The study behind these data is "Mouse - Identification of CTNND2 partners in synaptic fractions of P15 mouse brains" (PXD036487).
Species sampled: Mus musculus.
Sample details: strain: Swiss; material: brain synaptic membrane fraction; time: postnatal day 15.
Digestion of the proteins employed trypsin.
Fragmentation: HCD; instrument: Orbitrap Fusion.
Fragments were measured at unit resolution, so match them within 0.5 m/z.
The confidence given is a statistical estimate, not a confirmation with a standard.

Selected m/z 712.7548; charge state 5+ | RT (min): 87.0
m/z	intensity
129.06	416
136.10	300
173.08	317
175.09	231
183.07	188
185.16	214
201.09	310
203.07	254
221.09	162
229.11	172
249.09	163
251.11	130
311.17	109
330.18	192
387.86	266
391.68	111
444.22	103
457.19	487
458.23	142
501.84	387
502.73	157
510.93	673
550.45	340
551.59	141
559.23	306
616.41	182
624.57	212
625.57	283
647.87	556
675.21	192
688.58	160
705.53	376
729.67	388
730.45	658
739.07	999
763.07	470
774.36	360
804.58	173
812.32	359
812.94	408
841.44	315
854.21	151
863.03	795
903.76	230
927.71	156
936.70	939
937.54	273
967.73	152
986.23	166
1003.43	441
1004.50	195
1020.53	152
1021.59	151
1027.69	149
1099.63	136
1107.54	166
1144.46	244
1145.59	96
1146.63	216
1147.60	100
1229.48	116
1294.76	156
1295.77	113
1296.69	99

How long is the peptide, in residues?
Residues: 32.

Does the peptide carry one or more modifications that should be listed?
No, none to report.

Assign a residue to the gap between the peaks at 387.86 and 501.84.
A difference of 113.98 is observed; it matches asparagine (N), residue mass 114.04.

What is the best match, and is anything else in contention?
QAGPSAHQENPMLDLVFTVDDPVAWHAMNLKK, very high, 99%

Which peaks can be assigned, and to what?
y3 (387.86) | y4 (501.84) | y11^2 (647.87) | y14^2 (812.32) | y16^2 (936.70) | y17^2 (986.23) | y19^2 (1099.63) | y31^3 (1144.46) | b10^2 (510.93) | b11^2 (559.23) | b12^2 or y16^3 (624.57) | y7 or y22-18^3 (841.44) | y4 isotope (502.73)